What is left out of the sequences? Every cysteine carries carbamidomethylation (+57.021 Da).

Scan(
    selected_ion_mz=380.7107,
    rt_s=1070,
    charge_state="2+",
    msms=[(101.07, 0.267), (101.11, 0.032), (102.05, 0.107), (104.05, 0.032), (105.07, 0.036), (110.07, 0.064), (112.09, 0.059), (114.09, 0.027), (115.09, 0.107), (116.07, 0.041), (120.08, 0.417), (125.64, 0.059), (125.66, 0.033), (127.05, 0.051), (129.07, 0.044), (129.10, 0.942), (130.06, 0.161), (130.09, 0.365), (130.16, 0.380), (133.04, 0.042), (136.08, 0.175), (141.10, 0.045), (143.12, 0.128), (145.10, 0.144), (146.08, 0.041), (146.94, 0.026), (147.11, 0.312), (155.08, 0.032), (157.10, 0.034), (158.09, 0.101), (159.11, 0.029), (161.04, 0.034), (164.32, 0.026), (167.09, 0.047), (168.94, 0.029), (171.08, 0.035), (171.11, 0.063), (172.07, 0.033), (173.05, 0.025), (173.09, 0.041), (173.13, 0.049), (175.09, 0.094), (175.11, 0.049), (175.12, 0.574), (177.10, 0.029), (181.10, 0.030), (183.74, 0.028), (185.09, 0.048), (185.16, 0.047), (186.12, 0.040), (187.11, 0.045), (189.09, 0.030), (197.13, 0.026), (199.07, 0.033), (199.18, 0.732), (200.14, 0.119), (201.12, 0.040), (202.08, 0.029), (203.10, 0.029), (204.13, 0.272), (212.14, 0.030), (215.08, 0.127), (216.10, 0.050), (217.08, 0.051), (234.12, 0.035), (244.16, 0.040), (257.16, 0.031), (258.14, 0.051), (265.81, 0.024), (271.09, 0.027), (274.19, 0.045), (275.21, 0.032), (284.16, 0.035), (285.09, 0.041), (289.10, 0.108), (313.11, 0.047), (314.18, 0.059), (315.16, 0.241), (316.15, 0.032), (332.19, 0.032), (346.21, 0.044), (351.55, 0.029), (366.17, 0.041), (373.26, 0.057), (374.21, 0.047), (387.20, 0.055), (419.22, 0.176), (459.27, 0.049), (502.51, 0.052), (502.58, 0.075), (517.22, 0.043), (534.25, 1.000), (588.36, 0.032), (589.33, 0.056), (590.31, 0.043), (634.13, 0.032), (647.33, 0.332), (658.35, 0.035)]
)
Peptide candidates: {"LLDSQGK": "85%"}
PTMs: none
Error: -7.6 ppm
Cleavages seen: 6 of 6
Peak annotations: y1 = 147.11, y2 = 204.13, y3 = 332.19, y4 = 419.22, y5 = 534.25, y6 = 647.33, y1-H2O = 129.10, y1-NH3 = 130.09, y2-H2O = 186.12, y2-NH3 = 187.11, y3-H2O = 314.18, y3-NH3 = 315.16, y5-NH3 = 517.22, a2 = 199.18, imm Q = 101.07, imm K = 101.11

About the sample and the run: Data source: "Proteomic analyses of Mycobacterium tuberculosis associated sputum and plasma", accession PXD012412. The study covers Mycobacterium tuberculosis and Homo sapiens. Conditions of this sample: extract: FASP tryptic digest. Proteins were cut into peptides with trypsin. MS/MS on Q Exactive, fragmentation by HCD.